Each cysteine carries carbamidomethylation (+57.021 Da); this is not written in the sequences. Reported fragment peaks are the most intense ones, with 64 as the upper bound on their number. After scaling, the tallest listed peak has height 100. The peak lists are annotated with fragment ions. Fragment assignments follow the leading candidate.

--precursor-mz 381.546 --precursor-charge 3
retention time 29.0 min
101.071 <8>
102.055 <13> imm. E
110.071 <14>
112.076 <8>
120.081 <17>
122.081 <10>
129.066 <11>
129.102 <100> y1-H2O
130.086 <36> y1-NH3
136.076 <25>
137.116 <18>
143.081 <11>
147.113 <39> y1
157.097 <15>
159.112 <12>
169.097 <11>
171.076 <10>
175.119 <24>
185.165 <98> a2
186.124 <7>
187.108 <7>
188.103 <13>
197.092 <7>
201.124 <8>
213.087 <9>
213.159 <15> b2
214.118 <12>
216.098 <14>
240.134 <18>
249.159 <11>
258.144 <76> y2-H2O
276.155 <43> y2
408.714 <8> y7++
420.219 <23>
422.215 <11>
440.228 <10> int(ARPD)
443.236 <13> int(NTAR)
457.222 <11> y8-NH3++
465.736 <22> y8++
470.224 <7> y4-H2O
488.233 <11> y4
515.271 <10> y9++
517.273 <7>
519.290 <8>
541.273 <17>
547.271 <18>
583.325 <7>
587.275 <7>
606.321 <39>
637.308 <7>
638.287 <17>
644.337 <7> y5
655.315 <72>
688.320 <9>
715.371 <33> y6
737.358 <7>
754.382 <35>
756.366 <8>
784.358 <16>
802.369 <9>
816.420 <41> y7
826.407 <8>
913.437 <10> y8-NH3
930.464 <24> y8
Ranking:
1) IVNTARPDEK (99%)
Modified residues: none
Chemical formula: C48H83N15O17
Explained intensity: 50%
Backbone bonds with an ion: 8 of 9
Protein match: Alpha-actinin-4 (ACTN4, O43707)
Position in protein: 246-255
Species: Homo sapiens
Order not fixed by the main ion series: P7-D8

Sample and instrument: The origin of the sample is Homo sapiens. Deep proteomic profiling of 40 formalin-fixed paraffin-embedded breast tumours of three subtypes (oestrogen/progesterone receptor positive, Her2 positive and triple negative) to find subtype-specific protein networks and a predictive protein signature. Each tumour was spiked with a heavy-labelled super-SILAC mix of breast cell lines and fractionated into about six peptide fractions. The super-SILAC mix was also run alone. Sample details: material: breast tumour tissue (FFPE) spiked with super-SILAC mix. The peptide ions were fragmented by HCD.